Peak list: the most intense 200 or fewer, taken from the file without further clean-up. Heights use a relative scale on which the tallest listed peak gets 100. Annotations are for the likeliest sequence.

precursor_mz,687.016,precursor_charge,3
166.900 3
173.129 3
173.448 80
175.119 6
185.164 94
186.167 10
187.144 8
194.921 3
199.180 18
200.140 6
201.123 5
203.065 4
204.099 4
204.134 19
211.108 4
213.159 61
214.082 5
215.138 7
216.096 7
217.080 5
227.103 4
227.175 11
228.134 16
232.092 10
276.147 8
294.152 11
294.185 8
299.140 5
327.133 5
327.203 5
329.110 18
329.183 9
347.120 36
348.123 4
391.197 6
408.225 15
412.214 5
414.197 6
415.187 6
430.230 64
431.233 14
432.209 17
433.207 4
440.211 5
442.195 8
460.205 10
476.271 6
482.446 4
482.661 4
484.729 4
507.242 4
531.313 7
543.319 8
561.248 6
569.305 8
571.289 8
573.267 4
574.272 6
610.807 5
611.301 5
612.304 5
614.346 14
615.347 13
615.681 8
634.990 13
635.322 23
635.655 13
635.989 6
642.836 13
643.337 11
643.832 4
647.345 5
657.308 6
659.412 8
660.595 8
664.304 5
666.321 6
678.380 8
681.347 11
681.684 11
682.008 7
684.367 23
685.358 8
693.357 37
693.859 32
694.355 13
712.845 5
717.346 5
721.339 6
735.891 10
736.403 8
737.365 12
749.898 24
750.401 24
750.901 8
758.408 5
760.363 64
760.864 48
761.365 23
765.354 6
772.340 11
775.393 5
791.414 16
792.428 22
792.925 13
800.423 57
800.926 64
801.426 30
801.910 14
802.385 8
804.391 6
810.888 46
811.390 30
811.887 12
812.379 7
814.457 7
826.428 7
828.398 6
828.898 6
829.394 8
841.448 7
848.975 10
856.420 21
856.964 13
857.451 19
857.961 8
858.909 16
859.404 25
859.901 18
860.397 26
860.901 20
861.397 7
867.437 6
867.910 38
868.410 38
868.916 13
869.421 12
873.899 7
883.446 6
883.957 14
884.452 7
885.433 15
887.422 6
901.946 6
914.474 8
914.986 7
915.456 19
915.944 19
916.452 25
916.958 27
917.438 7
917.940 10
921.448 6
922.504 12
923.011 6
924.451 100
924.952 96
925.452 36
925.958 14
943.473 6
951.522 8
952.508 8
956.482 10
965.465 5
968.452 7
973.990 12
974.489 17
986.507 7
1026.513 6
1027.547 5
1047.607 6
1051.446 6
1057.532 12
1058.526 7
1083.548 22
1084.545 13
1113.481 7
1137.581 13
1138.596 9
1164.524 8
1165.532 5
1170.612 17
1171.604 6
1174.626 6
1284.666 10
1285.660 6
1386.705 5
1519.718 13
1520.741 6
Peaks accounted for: a(3) 204.099, y(2) 204.134, b(3)-H2O 214.082, b(3) 232.092, b(4)-H2O 329.110, b(4) 347.120, b(4) M+1 348.123, y(4)-H2O 412.214, y(4) 430.230, y(4) M+1 431.233, a(5) 432.209, b(5)-H2O 442.195, b(5) 460.205, y(9)²⁺ 476.271, y(5) 543.319, b(6) 561.248, y(11)²⁺ 569.305, y(6) 614.346, y(12)²⁺ 642.836, y(12)²⁺ M+1 643.337, y(12)²⁺ M+2 643.832, p-NH3³⁺ 681.347, p-NH3³⁺ M+1 681.684, y(13)²⁺ 693.357, y(13)²⁺ M+1 693.859, y(13)²⁺ M+2 694.355, y(14)²⁺ 749.898, y(14)²⁺ M+1 750.401, y(14)²⁺ M+2 750.901, b(8) 775.393, y(15)-H2O²⁺ 791.414, y(15)²⁺ 800.423, y(15)²⁺ M+1 800.926, y(15)²⁺ M+2 801.426, y(8) 814.457, y(16)²⁺ 856.964, y(17)²⁺ 914.474, y(9) 951.522, y(19)²⁺ 986.507, y(11) 1137.581, y(12) 1284.666, y(12) M+1 1285.660
Ranked matches:
1. SGSDITLTFGEHTVALPEGK 99%
Mods: none | Calculated mass: 2058.0269 Da | Share of listed intensity explained: 26% | Backbone bonds with an ion: 14 of 19 | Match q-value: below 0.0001

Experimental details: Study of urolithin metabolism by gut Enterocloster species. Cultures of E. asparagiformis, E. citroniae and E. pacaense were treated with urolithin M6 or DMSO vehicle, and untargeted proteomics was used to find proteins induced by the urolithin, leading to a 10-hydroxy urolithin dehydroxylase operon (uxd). Recorded for this sample: material: cell lysate; treatment: vehicle (DMSO); time: 4 h. enzyme=trypsin. Analysis was carried out on Orbitrap Fusion.